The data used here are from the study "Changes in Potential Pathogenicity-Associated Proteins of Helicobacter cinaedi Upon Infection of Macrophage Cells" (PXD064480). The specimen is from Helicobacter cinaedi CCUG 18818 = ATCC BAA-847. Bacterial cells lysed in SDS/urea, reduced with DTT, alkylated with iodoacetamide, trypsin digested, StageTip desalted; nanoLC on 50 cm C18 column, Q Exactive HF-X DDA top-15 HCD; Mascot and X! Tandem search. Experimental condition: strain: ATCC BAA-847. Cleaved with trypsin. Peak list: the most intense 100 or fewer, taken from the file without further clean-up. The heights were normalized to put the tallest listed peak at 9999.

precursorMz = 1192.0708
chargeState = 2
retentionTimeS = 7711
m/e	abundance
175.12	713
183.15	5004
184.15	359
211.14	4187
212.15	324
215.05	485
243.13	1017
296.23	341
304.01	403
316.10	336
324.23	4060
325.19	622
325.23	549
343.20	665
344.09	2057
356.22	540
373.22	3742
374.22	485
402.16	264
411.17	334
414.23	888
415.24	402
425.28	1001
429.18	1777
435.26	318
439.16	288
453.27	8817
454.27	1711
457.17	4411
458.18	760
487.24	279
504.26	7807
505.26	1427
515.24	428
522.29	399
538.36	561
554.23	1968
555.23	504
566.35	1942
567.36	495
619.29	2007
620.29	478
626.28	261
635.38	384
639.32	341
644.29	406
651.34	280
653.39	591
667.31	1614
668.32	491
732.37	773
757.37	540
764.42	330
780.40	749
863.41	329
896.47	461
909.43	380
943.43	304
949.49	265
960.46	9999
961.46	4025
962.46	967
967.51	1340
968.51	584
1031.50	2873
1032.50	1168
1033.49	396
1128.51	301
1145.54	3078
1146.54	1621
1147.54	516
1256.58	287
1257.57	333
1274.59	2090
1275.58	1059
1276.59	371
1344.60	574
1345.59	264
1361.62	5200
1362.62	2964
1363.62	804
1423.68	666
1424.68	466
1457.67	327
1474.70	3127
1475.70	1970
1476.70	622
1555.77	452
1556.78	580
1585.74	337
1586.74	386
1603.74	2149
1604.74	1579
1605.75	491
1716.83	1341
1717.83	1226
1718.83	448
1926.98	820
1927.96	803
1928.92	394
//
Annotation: 175.12 [y1], 373.22 [y3], 504.26 [y4], 619.29 [y5], 732.37 [y6], 863.41 [y7], 960.46 [y8], 1031.50 [y9], 1145.54 [y10], 1274.59 [y11], 1361.62 [y12], 1474.70 [y13], 1603.74 [y14], 1716.83 [y15], 1926.98 [y17], 215.05 [b2], 344.09 [b3], 457.17 [b4], 554.23 [b5], 667.31 [b6], 780.40 [b7], 909.43 [b8], 1423.68 [b13], 487.24 [y4-NH3], 943.43 [y8-NH3], 1128.51 [y10-NH3], 1256.58 [y11-H2O], 1344.60 [y12-NH3], 1457.67 [y13-NH3], 1585.74 [y14-H2O], 439.16 [b4-H2O], 316.10 [a3], 429.18 [a4], 639.32 [a6], 183.15 [int. IP-CO], 211.14 [int. IP], 243.13 [int. EI], 324.23 [int. IPI], 356.22 [int. ILE], 402.16 [int. SENA], 453.27 [int. EIPI], 566.35 [int. PILEL], 653.39 [int. PILELS], 184.15 [int. IP-CO 13C], 212.15 [int. IP 13C], 325.23 [int. IPI 13C], 374.22 [y3 13C], 454.27 [int. EIPI 13C], 458.18 [b4 13C], 505.26 [y4 13C], 555.23 [b5 13C], 567.36 [int. PILEL 13C], 620.29 [y5 13C], 668.32 [b6 13C], 961.46 [y8 13C], 962.46 [y8 13C2], 1032.50 [y9 13C], 1146.54 [y10 13C], 1147.54 [y10 13C2], 1275.58 [y11 13C], 1276.59 [y11 13C2], 1362.62 [y12 13C], 1363.62 [y12 13C2], 1424.68 [b13 13C], 1475.70 [y13 13C], 1476.70 [y13 13C2], 1586.74 [y14-H2O 13C], 1604.74 [y14 13C], 1605.75 [y14 13C2], 1717.83 [y15 13C], 1718.83 [y15 13C2]
Assignment: C[+39.9949]AEIPILELSENAPMLDMPTR, 0.75